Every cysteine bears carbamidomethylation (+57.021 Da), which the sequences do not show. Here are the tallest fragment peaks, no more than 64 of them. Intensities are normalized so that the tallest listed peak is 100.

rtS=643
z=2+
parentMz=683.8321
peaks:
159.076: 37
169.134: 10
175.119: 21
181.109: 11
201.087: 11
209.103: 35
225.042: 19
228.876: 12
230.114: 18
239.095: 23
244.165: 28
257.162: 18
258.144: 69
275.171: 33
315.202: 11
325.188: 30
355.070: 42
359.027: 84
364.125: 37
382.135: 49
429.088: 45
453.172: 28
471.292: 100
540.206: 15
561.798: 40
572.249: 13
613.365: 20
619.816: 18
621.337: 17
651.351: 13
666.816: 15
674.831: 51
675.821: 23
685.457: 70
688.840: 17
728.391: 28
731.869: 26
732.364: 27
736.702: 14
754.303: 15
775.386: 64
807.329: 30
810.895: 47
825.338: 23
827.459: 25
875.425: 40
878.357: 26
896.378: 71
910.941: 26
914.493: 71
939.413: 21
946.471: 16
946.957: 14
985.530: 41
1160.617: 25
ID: EDHASVDAAPVQK (confident, 99%)
Monoisotopic mass: 1365.6525 Da | Precursor mass error: -2.1 ppm | Explained intensity: 52% | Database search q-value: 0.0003 | Precursor neutral mass: 1365.650 Da
Matched peaks: 159.08 -> int(AS) | 181.11 -> int(HA-CO) | 209.10 -> int(HA) | 257.16 -> y2-H2O | 258.14 -> y2-NH3 | 275.17 -> y2 | 325.19 -> int(PVQ) | 364.13 -> b3-H2O | 382.14 -> b3 | 453.17 -> b4 | 471.29 -> y4 | 540.21 -> b5 | 561.80 -> y11++ | 613.37 -> y6 | 674.83 -> p-H2O++ | 728.39 -> y7 | 754.30 -> b7 | 807.33 -> b8-H2O | 825.34 -> b8 | 827.46 -> y8 | 878.36 -> b9-H2O | 896.38 -> b9 | 914.49 -> y9 | 985.53 -> y10

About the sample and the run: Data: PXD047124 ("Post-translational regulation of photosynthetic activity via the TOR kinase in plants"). The biological source of the sample is Nicotiana benthamiana. Sample conditions: material: leaf; treatment: vehicle (DMSO). Enzyme: trypsin. Setup: Q Exactive, HCD.